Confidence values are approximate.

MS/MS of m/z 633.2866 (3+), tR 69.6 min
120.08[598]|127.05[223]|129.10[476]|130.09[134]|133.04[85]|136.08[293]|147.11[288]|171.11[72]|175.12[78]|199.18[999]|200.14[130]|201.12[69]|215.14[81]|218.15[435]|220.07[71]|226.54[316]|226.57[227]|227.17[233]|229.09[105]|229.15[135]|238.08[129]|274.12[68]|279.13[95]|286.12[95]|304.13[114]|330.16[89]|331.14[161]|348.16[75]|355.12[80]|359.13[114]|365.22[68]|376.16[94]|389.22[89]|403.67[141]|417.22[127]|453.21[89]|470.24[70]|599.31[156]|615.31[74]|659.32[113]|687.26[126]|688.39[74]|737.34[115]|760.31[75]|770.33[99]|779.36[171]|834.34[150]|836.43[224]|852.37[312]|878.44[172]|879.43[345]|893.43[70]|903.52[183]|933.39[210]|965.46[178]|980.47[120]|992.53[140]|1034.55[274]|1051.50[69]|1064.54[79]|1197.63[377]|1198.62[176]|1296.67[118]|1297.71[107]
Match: IC(cam)M(ox)HEFVIDNEEFAK, almost certain, 99%
Molecular formula: C83H124N20O27S2 | Theoretical neutral mass: 1896.8386 Da | Precursor mass error: -0.3 ppm | Cleavages seen: 9 of 14 | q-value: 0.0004 | Source protein: Probable glycine dehydrogenase (decarboxylating) subunit 2 (gcvPB, A0ABX5QRC0) | Position in protein: 369-383 | Order not fixed by the main ion series: I1-C2, M3-E5, N10-E12
Labelled peaks:
* 147.11 = y1
* 218.15 = y2
* 365.22 = y3
* 737.34 = y6
* 852.37 = y7
* 965.46 = y8
* 1064.54 = y9
* 274.12 = b2
* 687.26 = b5
* 834.34 = b6
* 933.39 = b7
* 129.10 = y1-H2O
* 130.09 = y1-NH3
* 200.14 = y2-H2O
* 201.12 = y2-NH3
* 770.33 = b6-CH4SO
* 120.08 = F immonium
* 133.04 = C(cam) immonium

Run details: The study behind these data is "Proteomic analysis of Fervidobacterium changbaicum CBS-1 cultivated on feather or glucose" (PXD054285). Species of origin: Fervidobacterium changbaicum. Sample details: strain: CBS-1; genome: CP026721. The enzyme used for digestion was trypsin. Which instrument? Orbitrap Exploris 480.